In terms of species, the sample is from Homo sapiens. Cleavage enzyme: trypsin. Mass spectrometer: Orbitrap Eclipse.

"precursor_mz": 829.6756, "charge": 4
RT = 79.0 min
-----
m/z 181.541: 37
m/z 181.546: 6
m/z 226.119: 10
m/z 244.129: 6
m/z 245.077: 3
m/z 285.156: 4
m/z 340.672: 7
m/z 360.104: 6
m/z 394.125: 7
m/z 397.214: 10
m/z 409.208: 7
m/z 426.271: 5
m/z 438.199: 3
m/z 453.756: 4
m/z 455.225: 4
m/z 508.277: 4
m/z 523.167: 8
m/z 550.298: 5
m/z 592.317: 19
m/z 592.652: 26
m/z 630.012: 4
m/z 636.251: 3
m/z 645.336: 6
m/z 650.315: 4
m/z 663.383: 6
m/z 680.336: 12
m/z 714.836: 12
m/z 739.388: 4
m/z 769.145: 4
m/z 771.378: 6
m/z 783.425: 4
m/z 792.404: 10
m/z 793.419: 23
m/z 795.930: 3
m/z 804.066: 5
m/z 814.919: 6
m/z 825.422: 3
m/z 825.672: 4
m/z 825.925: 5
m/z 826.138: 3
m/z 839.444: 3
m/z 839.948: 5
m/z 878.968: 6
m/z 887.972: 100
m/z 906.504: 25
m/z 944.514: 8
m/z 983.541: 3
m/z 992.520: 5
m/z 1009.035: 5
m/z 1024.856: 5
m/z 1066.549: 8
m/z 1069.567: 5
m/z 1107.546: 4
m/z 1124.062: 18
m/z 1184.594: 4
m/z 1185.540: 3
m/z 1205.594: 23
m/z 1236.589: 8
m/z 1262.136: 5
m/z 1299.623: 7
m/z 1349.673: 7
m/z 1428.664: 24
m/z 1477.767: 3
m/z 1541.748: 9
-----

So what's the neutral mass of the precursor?
3314.673 Da, found by subtracting 1.00728 from the m/z and multiplying the difference by 4.

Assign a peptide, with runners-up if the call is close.
DKPNPQLIYDDEIPSLKIEDTVFHVFDK - 99%

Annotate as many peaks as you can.
226.12: b2-H2O; 244.13: b2; 245.08: int DE; 340.67: b6²⁺; 360.10: int DDE; 394.13: int YDD; 397.21: b7²⁺; 409.21: y3; 426.27: int PSLK; 438.20: b4-NH3; 453.76: b8²⁺; 455.23: b4; 508.28: y4; 523.17: int YDDE; 550.30: int PNPQL; 592.32: y15³⁺; 592.65: y15³⁺ M+1; 630.01: y16³⁺; 645.34: y5; 650.32: b11²⁺; 663.38: int PNPQLI; 680.34: b6; 714.84: b12²⁺; 739.39: y12²⁺; 771.38: b13²⁺; 792.40: y6; 793.42: b7; 795.93: y13²⁺; 804.07: y20³⁺; 825.42: p-NH3⁴⁺; 825.67: p-NH3⁴⁺ M+1; 825.93: p-NH3⁴⁺ M+2; 839.44: y14²⁺; 839.95: y14²⁺ M+1; 878.97: y15-H2O²⁺; 887.97: y15²⁺; 906.50: b8; 944.51: y16²⁺; 992.52: y8; 1009.04: y17²⁺; 1024.86: y26³⁺; 1066.55: y18²⁺; 1069.57: b9; 1107.55: y9; 1124.06: y19²⁺; 1184.59: b10; 1205.59: y20²⁺; 1236.59: y10; 1262.14: y21²⁺; 1299.62: b11; 1349.67: y11; 1428.66: b12; 1477.77: y12; 1541.75: b13

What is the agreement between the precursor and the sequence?
We calculate m/z 829.6750, so the error is +0.7 ppm.